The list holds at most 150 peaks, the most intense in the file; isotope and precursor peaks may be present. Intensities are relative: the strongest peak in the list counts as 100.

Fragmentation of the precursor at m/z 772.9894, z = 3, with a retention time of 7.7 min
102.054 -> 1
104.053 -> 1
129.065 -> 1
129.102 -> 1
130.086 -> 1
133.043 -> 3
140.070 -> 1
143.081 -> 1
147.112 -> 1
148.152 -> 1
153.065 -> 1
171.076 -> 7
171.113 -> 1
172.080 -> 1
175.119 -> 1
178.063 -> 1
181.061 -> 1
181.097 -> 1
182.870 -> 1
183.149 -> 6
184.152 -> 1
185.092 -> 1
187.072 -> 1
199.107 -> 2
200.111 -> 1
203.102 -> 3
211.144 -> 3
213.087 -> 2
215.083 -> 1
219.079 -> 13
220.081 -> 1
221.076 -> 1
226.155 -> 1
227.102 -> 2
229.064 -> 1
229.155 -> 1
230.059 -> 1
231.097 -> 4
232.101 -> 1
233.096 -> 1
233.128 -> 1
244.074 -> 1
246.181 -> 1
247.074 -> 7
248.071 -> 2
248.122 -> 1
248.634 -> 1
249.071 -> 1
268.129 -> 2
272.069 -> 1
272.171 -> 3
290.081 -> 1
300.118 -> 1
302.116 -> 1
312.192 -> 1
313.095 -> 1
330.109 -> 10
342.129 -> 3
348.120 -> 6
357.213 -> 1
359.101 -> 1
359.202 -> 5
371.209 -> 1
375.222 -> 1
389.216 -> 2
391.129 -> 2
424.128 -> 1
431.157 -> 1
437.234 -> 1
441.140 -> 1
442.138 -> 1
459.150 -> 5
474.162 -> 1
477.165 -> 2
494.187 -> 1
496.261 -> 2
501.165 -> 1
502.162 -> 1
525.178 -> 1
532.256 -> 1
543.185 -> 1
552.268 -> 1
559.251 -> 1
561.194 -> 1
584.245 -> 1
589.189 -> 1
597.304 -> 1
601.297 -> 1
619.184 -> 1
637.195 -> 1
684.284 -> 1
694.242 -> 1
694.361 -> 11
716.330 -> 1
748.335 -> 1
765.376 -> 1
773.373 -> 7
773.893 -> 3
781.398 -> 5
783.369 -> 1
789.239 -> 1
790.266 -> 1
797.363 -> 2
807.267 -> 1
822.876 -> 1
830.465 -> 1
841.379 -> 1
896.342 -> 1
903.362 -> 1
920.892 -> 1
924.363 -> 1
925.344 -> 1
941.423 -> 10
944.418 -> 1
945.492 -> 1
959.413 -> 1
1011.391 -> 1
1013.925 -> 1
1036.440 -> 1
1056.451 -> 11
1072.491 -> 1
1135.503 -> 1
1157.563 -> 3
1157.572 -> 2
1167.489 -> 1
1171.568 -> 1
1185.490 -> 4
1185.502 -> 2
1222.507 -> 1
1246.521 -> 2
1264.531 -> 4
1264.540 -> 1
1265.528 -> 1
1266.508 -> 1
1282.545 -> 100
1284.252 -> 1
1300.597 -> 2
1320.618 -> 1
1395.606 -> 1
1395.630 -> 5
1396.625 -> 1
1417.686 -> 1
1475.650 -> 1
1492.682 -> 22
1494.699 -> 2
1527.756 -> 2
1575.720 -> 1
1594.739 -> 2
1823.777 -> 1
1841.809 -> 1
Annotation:
| m/z | ion |
|---|---|
| 175.12 | y1 +R |
| 272.17 | y2 +P |
| 359.20 | y3 +S |
| 496.26 | y4 +H |
| 248.63 | y4++ |
| 597.30 | y5 +T |
| 694.36 | y6 +P |
| 781.40 | y7 +S |
| 941.42 | y8 +C[Carbamidomethyl] |
| 1056.45 | y9 +D |
| 1185.49 | y10 +E |
| 1282.55 | y11 +P |
| 1395.63 | y12 +L |
| 1492.68 | y13 +P |
| 797.36 | y14++ +T |
| 920.89 | y16++ +C[Carbamidomethyl]S |
| 247.07 | b2 +DM |
| 348.12 | b3 +T |
| 477.17 | b4 +E |
| 637.20 | b5 +C[Carbamidomethyl] |
| 1167.49 | y10-H2O |
| 584.25 | y10-H2O++ |
| 1264.53 | y11-H2O |
| 1475.65 | y13-NH3 |
| 1575.72 | y14-H2O |
| 1823.78 | y16-NH3 |
| 229.06 | b2-H2O |
| 330.11 | b3-H2O |
| 459.15 | b4-H2O |
| 619.18 | b5-H2O |
| 807.27 | b7-H2O |
| 219.08 | a2 |
| 171.11 | internal TP-CO |
| 181.10 | internal TP-H2O |
| 183.15 | internal PL-CO |
| 185.09 | internal SP |
| 199.11 | internal TP |
| 203.10 | internal TE-CO |
| 211.14 | internal PL |
| 213.09 | internal TE-H2O |
| 215.08 | internal MT-H2O |
| 227.10 | internal PE |
| 230.06 | internal C[Carbamidomethyl]S-H2O |
| 231.10 | internal TE |
| 233.10 | internal MT |
| 248.07 | internal C[Carbamidomethyl]S |
| 272.07 | internal EC[Carbamidomethyl]-H2O |
| 290.08 | internal EC[Carbamidomethyl] |
| 312.19 | internal TPL |
| 342.13 | internal PED |
| 391.13 | internal TEC[Carbamidomethyl] |
| 502.16 | internal PEDC[Carbamidomethyl] |
| 552.27 | internal PLPED |
| 589.19 | internal PEDC[Carbamidomethyl]S |
| 102.05 | immonium E |
| 104.05 | immonium M |
| 133.04 | immonium C(cam) |
| 184.15 | internal PL-CO M+1 |
| 200.11 | internal TP M+1 |
| 220.08 | a2 M+1 |
| 232.10 | internal TE M+1 |
| 1265.53 | y11-H2O M+1 |
| 1396.63 | y12 M+1 |
Peptide matches:
#1 DMTEC[Carbamidomethyl]STPLPEDC[Carbamidomethyl]SPTHSPR (prob. 99%)
Modified residues: carbamidomethylation on C5 and carbamidomethylation on C13; Chemical formula: C92H145N27O37S3; Share of listed intensity explained: 78%; Backbone bonds with an ion: 18 of 19; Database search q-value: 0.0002; Observed mass: 2315.946 Da; Residues the ladder does not order: D1-M2

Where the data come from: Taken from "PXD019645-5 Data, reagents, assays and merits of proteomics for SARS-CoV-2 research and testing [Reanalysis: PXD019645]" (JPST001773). The peptides come from proteins digested with trypsin. Instrument used: Orbitrap Fusion Lumos.